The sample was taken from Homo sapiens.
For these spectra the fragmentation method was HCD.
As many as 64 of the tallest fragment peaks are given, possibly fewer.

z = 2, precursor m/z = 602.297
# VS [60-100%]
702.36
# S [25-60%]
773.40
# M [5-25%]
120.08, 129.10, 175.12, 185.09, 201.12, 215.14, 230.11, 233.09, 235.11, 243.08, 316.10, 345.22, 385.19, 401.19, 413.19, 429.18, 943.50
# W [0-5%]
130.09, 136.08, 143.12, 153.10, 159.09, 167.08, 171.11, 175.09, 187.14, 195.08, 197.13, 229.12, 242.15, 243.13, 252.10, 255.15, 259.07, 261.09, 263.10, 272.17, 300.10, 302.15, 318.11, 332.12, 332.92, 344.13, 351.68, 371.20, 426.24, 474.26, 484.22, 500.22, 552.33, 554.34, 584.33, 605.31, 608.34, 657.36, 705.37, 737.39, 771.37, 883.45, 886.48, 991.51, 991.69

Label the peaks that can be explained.
y1 +R	175.12
y3 +GI	345.22
y4 +E	474.26
y5 +M	605.31
y6 +P	702.36
y6^2+	351.68
y7 +A	773.40
y8 +L	886.48
y9 +G	943.50
b2 +Q[+0.9840]M	261.09
b3 +G	318.11
b2-H2O	243.08
b3-H2O	300.10
b4-H2O	413.19
b5-H2O	484.22
a2	233.09
internal GL-CO	143.12
internal GL	171.11
internal GLA	242.15
internal MGL	302.15
internal APME	429.18

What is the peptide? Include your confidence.
Q[+0.9840]MGLAPMEGIR [confident]

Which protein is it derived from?
Agouti-related protein (AGRP, O00253), residues 22 to 32.

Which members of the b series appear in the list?
b2 and b3.